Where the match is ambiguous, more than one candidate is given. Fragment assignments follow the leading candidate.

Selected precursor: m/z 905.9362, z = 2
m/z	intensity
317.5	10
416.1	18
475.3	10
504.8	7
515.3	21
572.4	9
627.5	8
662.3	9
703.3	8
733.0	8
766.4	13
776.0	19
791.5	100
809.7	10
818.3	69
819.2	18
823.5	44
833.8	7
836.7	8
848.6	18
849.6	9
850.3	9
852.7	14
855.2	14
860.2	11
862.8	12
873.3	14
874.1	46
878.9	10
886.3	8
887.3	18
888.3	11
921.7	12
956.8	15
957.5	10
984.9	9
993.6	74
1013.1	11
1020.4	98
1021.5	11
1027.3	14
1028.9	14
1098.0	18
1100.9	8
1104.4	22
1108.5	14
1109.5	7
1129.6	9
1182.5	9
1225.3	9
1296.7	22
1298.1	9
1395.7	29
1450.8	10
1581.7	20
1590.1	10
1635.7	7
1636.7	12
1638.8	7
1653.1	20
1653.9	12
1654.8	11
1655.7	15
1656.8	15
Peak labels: [(791.5, "y6"), (993.6, "y8"), (1108.5, "y9"), (1296.7, "y11"), (1395.7, "y12"), (317.5, "b1"), (416.1, "b2"), (515.3, "b3"), (572.4, "b4"), (703.3, "b5"), (818.3, "b6"), (1020.4, "b8"), (1450.8, "b11"), (1636.7, "b13"), (475.3, "y4-NH3"), (819.2, "b6 M+1"), (1021.5, "b8 M+1"), (1109.5, "y9 M+1")]
Suggested sequence: [TMT6plex]-SVVGMDSDWLMGER, secure, 99%
Mods: a TMT 6/10/11-plex tag on the N-terminus; Elemental formula: C74[13C]4H124N19[15N]O25S2; Calculated monoisotopic mass: 1809.8592 Da; Neutral mass: 1809.858 Da; Specificity: one end was not made by the enzyme

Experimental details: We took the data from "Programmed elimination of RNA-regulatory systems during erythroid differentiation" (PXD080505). Species in the dataset: Homo sapiens and Mus musculus. Sample details: material: sorted blood reticulocytes; method: TMT multiplexed, SPS-MS3 with FAIMS; fraction: BPRP fraction 05. The proteins were cleaved with trypsin. MS/MS fragmentation: CID. Low-resolution MS/MS; allow 0.5 m/z on fragment masses.